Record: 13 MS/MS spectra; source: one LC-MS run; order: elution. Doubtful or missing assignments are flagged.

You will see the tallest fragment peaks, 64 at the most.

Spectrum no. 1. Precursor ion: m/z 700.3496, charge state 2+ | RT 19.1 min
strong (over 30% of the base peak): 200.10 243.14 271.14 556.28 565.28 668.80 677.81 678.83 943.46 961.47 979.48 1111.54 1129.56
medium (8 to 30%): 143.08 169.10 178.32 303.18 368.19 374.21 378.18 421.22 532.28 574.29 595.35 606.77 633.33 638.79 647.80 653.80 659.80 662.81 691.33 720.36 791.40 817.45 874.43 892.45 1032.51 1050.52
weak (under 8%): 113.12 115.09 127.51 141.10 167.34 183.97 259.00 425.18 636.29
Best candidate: AAGAPAS[Dehydrated]TASTSAAAGR [low, 40%]; else AAGAPAST[Dehydrated]ASTSAAAGR [very low, 30%]
Ions assigned (first sequence): 303.18: y3; 374.21: y4; 532.28: y6; 633.33: y7; 720.36: y8; 791.40: y9; 892.45: y10; 961.47: y11; 1032.51: y12; 1129.56: y13; 565.28: y13^2; 143.08: b2; 200.10: b3; 271.14: b4; 368.19: b5; 874.43: y10-H2O; 943.46: y11-H2O; 1111.54: y13-H2O; 556.28: y13-H2O^2; 421.22: b6-H2O; 115.09: a2; 243.14: a4; 691.33: parent-H2O^2; 141.10: internal-AP-CO; 169.10: internal-AP

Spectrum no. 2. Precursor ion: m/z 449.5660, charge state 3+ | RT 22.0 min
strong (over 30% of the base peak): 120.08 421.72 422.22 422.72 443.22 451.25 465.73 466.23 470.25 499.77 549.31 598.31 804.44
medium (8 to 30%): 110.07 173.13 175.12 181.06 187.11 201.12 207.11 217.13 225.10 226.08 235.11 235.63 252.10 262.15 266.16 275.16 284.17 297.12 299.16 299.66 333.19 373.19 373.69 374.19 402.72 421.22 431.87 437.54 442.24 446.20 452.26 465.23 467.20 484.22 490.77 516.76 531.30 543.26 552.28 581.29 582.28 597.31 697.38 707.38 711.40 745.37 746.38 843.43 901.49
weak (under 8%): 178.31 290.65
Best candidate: FSNPPPSAPPAHK [very high, 99%]
Chemical formula: C62H91N17O17 | Error: -1.3 ppm
Ions assigned: 284.17: y2; 452.26: y4; 549.31: y5; 275.16: y5^2; 707.38: y7; 804.44: y8; 402.72: y8^2; 901.49: y9; 451.25: y9^2; 499.77: y10^2; 235.11: b2; 446.20: b4; 543.26: b5; 442.24: y9-H2O^2; 490.77: y10-H2O^2; 207.11: a2; 110.07: imm H; 120.08: imm F

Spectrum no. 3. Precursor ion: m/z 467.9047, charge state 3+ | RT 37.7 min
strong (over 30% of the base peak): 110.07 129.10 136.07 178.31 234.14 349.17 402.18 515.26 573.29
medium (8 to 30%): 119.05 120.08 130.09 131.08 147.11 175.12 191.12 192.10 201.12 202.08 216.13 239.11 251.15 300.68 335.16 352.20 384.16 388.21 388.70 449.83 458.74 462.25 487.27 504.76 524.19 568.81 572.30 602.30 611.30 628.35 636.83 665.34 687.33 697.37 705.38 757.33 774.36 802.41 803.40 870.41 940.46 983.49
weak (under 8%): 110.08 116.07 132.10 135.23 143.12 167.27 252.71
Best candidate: YTHLLSN[Ammonia-loss]QLDSK [moderate, 70%]; else YTHLLSNQ[Ammonia-loss]LDSK [very low, 5%]
Ions assigned (first sequence): 147.11: y1; 234.14: y2; 349.17: y3; 462.25: y4; 687.33: y6; 774.36: y7; 402.18: b3; 515.26: b4; 628.35: b5; 940.46: b8; 129.10: y1-H2O; 130.09: y1-NH3; 216.13: y2-H2O; 572.30: y5-H2O; 573.29: y5-NH3; 335.16: y6-H2O^2; 757.33: y7-NH3; 870.41: y8-NH3; 983.49: y9-NH3; 611.30: y11-NH3^2; 384.16: b3-H2O; 697.37: b6-H2O; 487.27: a4; 201.12: internal-LS; 239.11: internal-TH; 251.15: internal-HL; 352.20: internal-THL; 110.07: imm H; 136.07: imm Y

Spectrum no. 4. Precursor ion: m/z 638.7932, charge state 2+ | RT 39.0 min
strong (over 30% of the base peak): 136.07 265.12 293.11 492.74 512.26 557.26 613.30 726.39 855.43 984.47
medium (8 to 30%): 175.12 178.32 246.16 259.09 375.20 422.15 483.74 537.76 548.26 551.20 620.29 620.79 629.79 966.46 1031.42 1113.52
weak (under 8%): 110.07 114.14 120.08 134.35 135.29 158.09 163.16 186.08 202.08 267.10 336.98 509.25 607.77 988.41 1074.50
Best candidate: YEEELTHEAR [very high, 99%]
Chemical formula: C54H81N15O21 | Error: -1.0 ppm
Ions assigned: 175.12: y1; 246.16: y2; 375.20: y3; 512.26: y4; 613.30: y5; 726.39: y6; 855.43: y7; 984.47: y8; 492.74: y8^2; 1113.52: y9; 557.26: y9^2; 293.11: b2; 422.15: b3; 551.20: b4; 1031.42: b8; 158.09: y1-NH3; 966.46: y8-H2O; 483.74: y8-H2O^2; 548.26: y9-H2O^2; 265.12: a2; 629.79: parent-H2O^2; 259.09: internal-EE; 110.07: imm H; 136.07: imm Y

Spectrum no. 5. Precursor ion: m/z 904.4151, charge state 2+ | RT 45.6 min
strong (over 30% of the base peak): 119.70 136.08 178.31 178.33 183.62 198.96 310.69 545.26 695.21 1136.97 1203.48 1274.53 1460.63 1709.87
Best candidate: IAYSVAGQQHQDQTDF [low, 60%]
Ions assigned: 1203.48: y10; 1274.53: y11; 1460.63: y13; 136.08: imm Y

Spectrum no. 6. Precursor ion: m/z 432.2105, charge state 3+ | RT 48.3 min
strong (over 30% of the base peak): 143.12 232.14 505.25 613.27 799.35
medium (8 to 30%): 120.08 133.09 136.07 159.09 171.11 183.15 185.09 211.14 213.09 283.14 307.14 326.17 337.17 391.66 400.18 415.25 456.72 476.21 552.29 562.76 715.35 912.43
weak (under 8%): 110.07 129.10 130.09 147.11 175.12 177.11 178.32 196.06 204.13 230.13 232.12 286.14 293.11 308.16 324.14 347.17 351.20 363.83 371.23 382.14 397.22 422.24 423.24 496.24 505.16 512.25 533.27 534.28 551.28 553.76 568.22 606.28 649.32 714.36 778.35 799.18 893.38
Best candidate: GIDPLWHEDGR [very high, 99%]
Chemical formula: C57H83N17O18 | Error: -0.4 ppm
Ions assigned: 175.12: y1; 232.14: y2; 347.17: y3; 476.21: y4; 613.27: y5; 307.14: y5^2; 799.35: y6; 400.18: y6^2; 912.43: y7; 456.72: y7^2; 505.25: y8^2; 337.17: y8^3; 562.76: y9^2; 171.11: b2; 286.14: b3; 391.66: y6-NH3^2; 496.24: y8-H2O^2; 143.12: a2; 183.15: internal-PL-CO; 185.09: internal-DP-CO; 211.14: internal-PL; 213.09: internal-DP; 324.14: internal-WH; 326.17: internal-IDP; 382.14: internal-HED; 397.22: internal-PLW; 512.25: internal-DPLW; 534.28: internal-PLWH; 568.22: internal-WHED; 778.35: internal-PLWHED; 110.07: imm H; 159.09: imm W

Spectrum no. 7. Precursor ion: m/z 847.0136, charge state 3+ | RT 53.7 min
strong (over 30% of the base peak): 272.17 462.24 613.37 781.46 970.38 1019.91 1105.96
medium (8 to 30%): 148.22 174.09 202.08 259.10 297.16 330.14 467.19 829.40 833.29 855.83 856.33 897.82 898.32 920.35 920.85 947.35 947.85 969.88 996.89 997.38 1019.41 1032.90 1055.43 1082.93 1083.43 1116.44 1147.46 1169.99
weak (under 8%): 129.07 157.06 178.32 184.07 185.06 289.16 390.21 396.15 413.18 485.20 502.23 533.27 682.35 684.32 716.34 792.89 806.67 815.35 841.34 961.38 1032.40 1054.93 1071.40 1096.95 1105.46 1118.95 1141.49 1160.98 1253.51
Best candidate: NSGATAVVEGC[Nethylmaleimide]GDH[Oxidation]GC[Nethylmaleimide]EYMTGGR isolated at M+2 [low, 60%]; else NSGATAVVEGC[Nethylmaleimide]GDHGC[Nethylmaleimide]EYM[Oxidation]TGGR isolated at M+2 [very low, 20%]
Ions assigned (first sequence): 289.16: y3; 390.21: y4; 684.32: y6; 202.08: b2; 259.10: b3; 330.14: b4; 502.23: b6; 829.40: b9; 184.07: b2-H2O; 185.06: b2-NH3; 413.18: b5-H2O; 485.20: b6-NH3; 682.35: b8-H2O; 1116.44: b20-NH3^2; 174.09: a2

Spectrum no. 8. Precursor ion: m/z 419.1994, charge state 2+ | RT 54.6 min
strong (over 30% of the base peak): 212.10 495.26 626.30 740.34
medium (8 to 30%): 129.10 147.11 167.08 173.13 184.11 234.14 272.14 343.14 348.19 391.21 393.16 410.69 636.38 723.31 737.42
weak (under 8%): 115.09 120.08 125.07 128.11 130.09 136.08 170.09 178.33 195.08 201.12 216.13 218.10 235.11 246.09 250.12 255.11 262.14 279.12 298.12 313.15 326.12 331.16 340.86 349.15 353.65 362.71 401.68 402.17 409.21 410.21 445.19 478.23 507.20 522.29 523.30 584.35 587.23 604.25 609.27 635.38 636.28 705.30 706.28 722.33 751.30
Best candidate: PNMFNSK [very high, 99%]
Chemical formula: C36H56N10O11S | Error: -1.0 ppm
Ions assigned: 147.11: y1; 234.14: y2; 348.19: y3; 495.26: y4; 626.30: y5; 740.34: y6; 212.10: b2; 343.14: b3; 604.25: b5; 129.10: y1-H2O; 130.09: y1-NH3; 216.13: y2-H2O; 331.16: y3-NH3; 478.23: y4-NH3; 609.27: y5-NH3; 722.33: y6-H2O; 723.31: y6-NH3; 195.08: b2-NH3; 326.12: b3-NH3; 587.23: b5-NH3; 184.11: a2; 410.69: parent-NH3^2; 218.10: internal-NM-CO; 246.09: internal-NM; 279.12: internal-MF; 349.15: internal-FNS; 393.16: internal-NMF; 507.20: internal-NMFN; 120.08: imm F

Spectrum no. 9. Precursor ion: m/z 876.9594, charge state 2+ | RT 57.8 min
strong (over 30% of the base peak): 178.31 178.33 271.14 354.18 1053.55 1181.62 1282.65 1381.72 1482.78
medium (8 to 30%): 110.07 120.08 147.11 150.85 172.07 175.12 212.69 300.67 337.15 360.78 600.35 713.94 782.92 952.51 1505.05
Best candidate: NGVTVTQTW[Trp->Kynurenin]TTSNVLK [moderate, 80%]
Ions assigned: 147.11: y1; 952.51: y8; 1053.55: y9; 1181.62: y10; 1282.65: y11; 1381.72: y12; 1482.78: y13; 172.07: b2; 271.14: b3; 782.92: y14-NH3^2; 354.18: b4-H2O

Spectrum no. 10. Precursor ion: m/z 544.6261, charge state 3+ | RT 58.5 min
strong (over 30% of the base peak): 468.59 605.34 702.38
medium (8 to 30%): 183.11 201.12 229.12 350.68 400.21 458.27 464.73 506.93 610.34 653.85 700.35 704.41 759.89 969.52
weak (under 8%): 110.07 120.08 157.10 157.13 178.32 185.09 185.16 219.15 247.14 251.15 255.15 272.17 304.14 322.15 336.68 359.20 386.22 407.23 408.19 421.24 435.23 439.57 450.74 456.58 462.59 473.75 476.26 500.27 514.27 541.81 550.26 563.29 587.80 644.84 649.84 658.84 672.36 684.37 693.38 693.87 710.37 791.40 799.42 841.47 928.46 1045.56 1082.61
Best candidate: LDPSHIQHVFVSPR [very high, 99%]
Chemical formula: C74H114N22O20 | Error: -0.9 ppm
Ions assigned: 272.17: y2; 359.20: y3; 458.27: y4; 605.34: y5; 704.41: y6; 841.47: y7; 421.24: y7^2; 969.52: y8; 1082.61: y9; 541.81: y9^2; 610.34: y10^2; 653.85: y11^2; 702.38: y12^2; 468.59: y12^3; 759.89: y13^2; 506.93: y13^3; 229.12: b2; 550.26: b5; 791.40: b7; 928.46: b8; 464.73: b8^2; 514.27: b9^2; 587.80: b10^2; 255.15: y2-NH3; 476.26: y8-H2O^2; 644.84: y11-H2O^2; 693.38: y12-H2O^2; 693.87: y12-NH3^2; 201.12: a2; 157.10: internal-PS-CO; 185.09: internal-PS; 219.15: internal-VF-CO; 247.14: internal-VF; 251.15: internal-HI; 304.14: internal-PSH-H2O; 322.15: internal-PSH; 435.23: internal-PSHI; 563.29: internal-PSHIQ; 700.35: internal-PSHIQH; 110.07: imm H; 120.08: imm F

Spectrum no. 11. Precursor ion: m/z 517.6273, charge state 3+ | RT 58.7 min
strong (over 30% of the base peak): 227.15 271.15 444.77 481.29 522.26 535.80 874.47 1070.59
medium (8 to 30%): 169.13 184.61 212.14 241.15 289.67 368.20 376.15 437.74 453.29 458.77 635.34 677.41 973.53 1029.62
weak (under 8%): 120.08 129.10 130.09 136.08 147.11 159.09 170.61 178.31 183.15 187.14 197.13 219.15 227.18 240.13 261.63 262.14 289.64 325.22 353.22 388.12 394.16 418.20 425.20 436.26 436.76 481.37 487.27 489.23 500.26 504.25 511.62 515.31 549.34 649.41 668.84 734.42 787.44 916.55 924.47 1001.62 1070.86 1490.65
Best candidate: RNPLPVGT[Dehydrated]VLPYDK [high, 85%]
Chemical formula: C72H115N19O19 | Error: -1.0 ppm | Taxon: Rhodotorula toruloides
Ions assigned: 147.11: y1; 262.14: y2; 425.20: y3; 522.26: y4; 261.63: y4^2; 635.34: y5; 874.47: y8; 437.74: y8^2; 973.53: y9; 487.27: y9^2; 1070.59: y10; 535.80: y10^2; 271.15: b2; 368.20: b3; 184.61: b3^2; 481.29: b4; 241.15: b4^2; 289.67: b5^2; 677.41: b6; 458.77: b9^2; 1029.62: b10; 515.31: b10^2; 129.10: y1-H2O; 130.09: y1-NH3; 504.25: y4-H2O; 453.29: a4; 649.41: a6; 1001.62: a10; 511.62: parent-H2O^3; 169.13: internal-PV-CO; 197.13: internal-PV; 240.13: internal-VGT[Dehydrated]; 353.22: internal-GT[Dehydrated]VL; 376.15: internal-PYD; 436.26: internal-PVGT[Dehydrated]V; 489.23: internal-LPYD; 549.34: internal-PVGT[Dehydrated]VL; 136.08: imm Y

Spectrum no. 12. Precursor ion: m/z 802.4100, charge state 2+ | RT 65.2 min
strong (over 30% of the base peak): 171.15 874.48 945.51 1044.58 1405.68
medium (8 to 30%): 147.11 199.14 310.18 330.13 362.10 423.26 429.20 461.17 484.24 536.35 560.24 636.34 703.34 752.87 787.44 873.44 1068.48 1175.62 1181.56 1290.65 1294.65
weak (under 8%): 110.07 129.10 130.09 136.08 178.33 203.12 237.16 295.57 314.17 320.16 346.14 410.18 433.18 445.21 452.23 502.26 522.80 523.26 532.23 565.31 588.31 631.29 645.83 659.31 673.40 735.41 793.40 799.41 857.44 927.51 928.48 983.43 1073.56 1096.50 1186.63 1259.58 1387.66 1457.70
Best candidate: VVDDMVASNHLLYK [very high, 99%]
Chemical formula: C71H114N18O22S | Error: -1.3 ppm
Ions assigned: 147.11: y1; 310.18: y2; 423.26: y3; 536.35: y4; 673.40: y5; 787.44: y6; 874.48: y7; 945.51: y8; 1044.58: y9; 522.80: y9^2; 1175.62: y10; 588.31: y10^2; 1290.65: y11; 645.83: y11^2; 1405.68: y12; 703.34: y12^2; 752.87: y13^2; 199.14: b2; 314.17: b3; 429.20: b4; 560.24: b5; 659.31: b6; 1068.48: b10; 1181.56: b11; 1294.65: b12; 1457.70: b13; 129.10: y1-H2O; 130.09: y1-NH3; 857.44: y7-NH3; 927.51: y8-H2O; 928.48: y8-NH3; 1387.66: y12-H2O; 171.15: a2; 793.40: parent-H2O^2; 330.13: internal-VDD; 346.14: internal-DMV; 362.10: internal-DDM; 410.18: internal-ASNH; 461.17: internal-VDDM; 110.07: imm H; 136.08: imm Y

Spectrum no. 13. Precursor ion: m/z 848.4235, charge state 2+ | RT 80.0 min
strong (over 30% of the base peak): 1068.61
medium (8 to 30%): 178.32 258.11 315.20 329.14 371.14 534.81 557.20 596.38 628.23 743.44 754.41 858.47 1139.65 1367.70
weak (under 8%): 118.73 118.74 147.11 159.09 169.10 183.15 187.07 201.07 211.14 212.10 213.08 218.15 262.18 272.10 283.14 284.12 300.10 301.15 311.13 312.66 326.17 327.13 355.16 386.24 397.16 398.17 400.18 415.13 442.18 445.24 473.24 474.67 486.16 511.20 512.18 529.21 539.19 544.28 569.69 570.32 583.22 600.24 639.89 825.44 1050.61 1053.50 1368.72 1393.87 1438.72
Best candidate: ADAAC[Nethylmaleimide]APIDFPIAPAK [very high, 99%]
Chemical formula: C77H118N18O23S | Error: -0.8 ppm
Ions assigned: 147.11: y1; 218.15: y2; 315.20: y3; 386.24: y4; 596.38: y6; 743.44: y7; 858.47: y8; 1068.61: y10; 534.81: y10^2; 1139.65: y11; 570.32: y11^2; 1367.70: y12; 1438.72: y13; 187.07: b2; 258.11: b3; 329.14: b4; 557.20: b5; 628.23: b6; 311.13: b4-H2O; 539.19: b5-H2O; 301.15: a4; 529.21: a5; 600.24: a6; 169.10: internal-AP; 183.15: internal-PI-CO; 211.14: internal-PI; 272.10: internal-AC[Nethylmaleimide]-CO; 300.10: internal-AC[Nethylmaleimide]; 326.17: internal-PID; 371.14: internal-AAC[Nethylmaleimide]; 397.16: internal-C[Nethylmaleimide]AP; 442.18: internal-AAC[Nethylmaleimide]A; 473.24: internal-PIDF; 486.16: internal-DAAC[Nethylmaleimide]

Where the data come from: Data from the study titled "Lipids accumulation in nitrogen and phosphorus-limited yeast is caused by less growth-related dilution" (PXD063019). The study covers Yarrowia lipolytica and Rhodotorula toruloides. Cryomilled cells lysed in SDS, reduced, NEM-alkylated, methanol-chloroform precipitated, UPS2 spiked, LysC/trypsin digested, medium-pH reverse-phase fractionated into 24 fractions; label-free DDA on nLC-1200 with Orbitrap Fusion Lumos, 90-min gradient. Conditions of this sample: strain: IFO0880; material: cells; method: label-free data-dependent acquisition, Orbitrap Fusion Lumos. The peptides come from proteins digested with trypsin. Frag. method: HCD.